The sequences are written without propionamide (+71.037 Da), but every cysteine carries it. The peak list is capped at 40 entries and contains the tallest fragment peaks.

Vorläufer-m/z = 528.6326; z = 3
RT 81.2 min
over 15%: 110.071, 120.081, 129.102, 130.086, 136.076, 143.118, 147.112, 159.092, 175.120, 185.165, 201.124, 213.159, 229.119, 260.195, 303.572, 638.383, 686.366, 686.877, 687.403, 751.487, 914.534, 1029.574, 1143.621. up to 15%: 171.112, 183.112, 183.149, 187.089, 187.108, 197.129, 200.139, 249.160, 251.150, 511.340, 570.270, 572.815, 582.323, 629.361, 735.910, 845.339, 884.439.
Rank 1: IVDLNDYLQHILK, very strong
Calculated mass: 1582.8719 Da; Mass error: +2.6 ppm; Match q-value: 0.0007; Neutral mass: 1582.876 Da; Specificity: one end was not made by the enzyme; Residues the ladder does not order: D3-L4, L8-I11
Fragment assignments:
- imm H, 110.071
- y1-H2O, 129.102
- y1-NH3, 130.086
- imm Y, 136.076
- y1, 147.112
- a2, 185.165
- int. DL-CO, 201.124
- b2, 213.159
- int. DL, 229.119
- int. HI, 251.150
- y2, 260.195
- y11²⁺, 686.366
- y12²⁺, 735.910
- y6, 751.487
- y7, 914.534
- y8, 1029.574
- y9, 1143.621

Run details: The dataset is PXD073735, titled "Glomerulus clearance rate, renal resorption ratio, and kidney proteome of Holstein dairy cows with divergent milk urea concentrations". The analysed material came from Bos taurus. The sample: strain: German Holstein; material: kidney cortex and medulla; medium: total mixed ration, 15% crude protein. The digesting enzyme was trypsin. Spectrometer: Q Exactive HF.